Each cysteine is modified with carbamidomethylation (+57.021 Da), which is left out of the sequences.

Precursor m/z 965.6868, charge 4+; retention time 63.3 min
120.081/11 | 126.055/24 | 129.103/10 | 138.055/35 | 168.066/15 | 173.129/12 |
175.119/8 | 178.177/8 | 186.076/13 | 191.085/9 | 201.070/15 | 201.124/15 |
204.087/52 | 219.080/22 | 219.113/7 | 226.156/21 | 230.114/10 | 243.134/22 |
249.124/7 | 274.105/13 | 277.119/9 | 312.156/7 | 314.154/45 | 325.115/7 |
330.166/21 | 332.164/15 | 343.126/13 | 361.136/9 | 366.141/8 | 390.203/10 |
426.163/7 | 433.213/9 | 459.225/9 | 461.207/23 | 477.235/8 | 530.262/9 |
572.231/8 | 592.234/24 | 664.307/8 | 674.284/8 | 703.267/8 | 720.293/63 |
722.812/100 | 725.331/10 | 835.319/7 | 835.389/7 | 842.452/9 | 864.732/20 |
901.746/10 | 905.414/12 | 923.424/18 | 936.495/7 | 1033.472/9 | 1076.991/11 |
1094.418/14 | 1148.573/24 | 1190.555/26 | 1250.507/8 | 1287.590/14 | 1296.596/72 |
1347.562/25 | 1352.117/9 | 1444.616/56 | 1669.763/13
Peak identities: 175.119 [y1], 592.234 [y4], 720.293 [y5], 835.319 [y6], 1094.418 [y8], 1250.507 [y10], 1347.562 [y11], 674.284 [y11++], 1444.616 [y12], 722.812 [y12++], 1669.763 [y14], 835.389 [y14++], 1033.472 [y18++], 1076.991 [y19++], 1190.555 [y22++], 1296.596 [y24++], 864.732 [y24+++], 219.080 [b2], 332.164 [b3], 461.207 [b4], 703.267 [y5-NH3], 905.414 [y16-H2O++], 1287.590 [y24-H2O++], 1352.117 [y25-NH3++], 201.070 [b2-H2O], 314.154 [b3-H2O], 191.085 [a2], 433.213 [a4], 173.129 [internal SL-CO], 201.124 [internal SL], 219.113 [internal FA], 226.156 [internal PK], 230.114 [internal TQ], 243.134 [internal LE], 249.124 [internal EF-CO], 274.105 [internal TGD], 277.119 [internal EF], 312.156 [internal SLE-H2O], 330.166 [internal SLE], 361.136 [internal TGDS], 390.203 [internal LEF], 477.235 [internal SLEF], 120.081 [imm(F)]
Candidate: MSLEFATGDSTQPN(+0.98)GGLSHTGTPKPPGVQMDQPCCR [0.85]
Formula: C159H251N47O57S4 | Calculated mass: 3858.7070 Da | Error: +2.9 ppm | Share of listed intensity explained: 73% | Protein: Endophilin-A1 (Sh3gl2, Q62420) | Location: 261-296 | Protein's organism: Mus musculus | Order not fixed by the main ion series: M1-S2, F5-Q12, P13-N14, G15-L17, H19-T22, P23-K24, G27-V28, Q29-M30, P33-C35

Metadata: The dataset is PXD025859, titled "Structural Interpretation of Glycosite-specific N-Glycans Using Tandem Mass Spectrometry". The sample: organism: Mus musculus; material: brain; treatment: untreated; extract: MAX glycopeptide enrichment. The proteins underwent trypsin digestion. Instrument and fragmentation method: Orbitrap Fusion Lumos, HCD.